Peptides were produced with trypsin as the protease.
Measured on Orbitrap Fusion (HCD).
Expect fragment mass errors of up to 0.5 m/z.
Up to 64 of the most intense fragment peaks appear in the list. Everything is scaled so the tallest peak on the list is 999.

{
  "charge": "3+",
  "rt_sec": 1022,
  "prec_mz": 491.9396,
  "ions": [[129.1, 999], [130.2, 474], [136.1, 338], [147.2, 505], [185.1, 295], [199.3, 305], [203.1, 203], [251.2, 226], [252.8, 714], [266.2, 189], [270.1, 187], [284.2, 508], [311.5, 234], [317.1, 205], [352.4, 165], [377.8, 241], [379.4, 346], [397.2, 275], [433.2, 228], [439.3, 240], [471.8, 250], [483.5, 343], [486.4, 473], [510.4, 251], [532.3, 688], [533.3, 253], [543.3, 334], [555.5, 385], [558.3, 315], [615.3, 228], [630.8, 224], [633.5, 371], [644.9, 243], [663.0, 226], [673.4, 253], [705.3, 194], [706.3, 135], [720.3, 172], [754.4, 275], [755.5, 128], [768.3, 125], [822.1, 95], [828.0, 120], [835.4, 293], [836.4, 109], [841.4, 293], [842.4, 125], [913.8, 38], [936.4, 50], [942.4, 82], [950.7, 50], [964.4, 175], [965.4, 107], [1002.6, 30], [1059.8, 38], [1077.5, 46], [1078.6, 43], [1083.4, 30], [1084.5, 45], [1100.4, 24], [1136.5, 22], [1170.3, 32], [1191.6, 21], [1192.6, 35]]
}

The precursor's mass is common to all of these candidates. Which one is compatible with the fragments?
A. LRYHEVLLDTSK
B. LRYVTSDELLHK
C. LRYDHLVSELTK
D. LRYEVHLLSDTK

LRYVTSDELLHK, listed as B. For the b and y ions, the match counts are 4 for A, 21 for B, 4 for C and 4 for D.

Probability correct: 99%
Peaks accounted for: 147.2 [y1] | 284.2 [y2] | 397.2 [y3] | 199.3 [y3²⁺] | 510.4 [y4] | 754.4 [y6] | 377.8 [y6²⁺] | 841.4 [y7] | 942.4 [y8] | 471.8 [y8²⁺] | 270.1 [b2] | 433.2 [b3] | 532.3 [b4] | 633.5 [b5] | 317.1 [b5²⁺] | 720.3 [b6] | 835.4 [b7] | 964.4 [b8] | 1077.5 [b9] | 129.1 [y1-H2O] | 266.2 [y2-H2O] | 615.3 [b5-H2O] | 136.1 [imm. Y] | 533.3 [b4 iso1] | 755.5 [y6 iso1] | 836.4 [b7 iso1] | 842.4 [y7 iso1] | 965.4 [b8 iso1]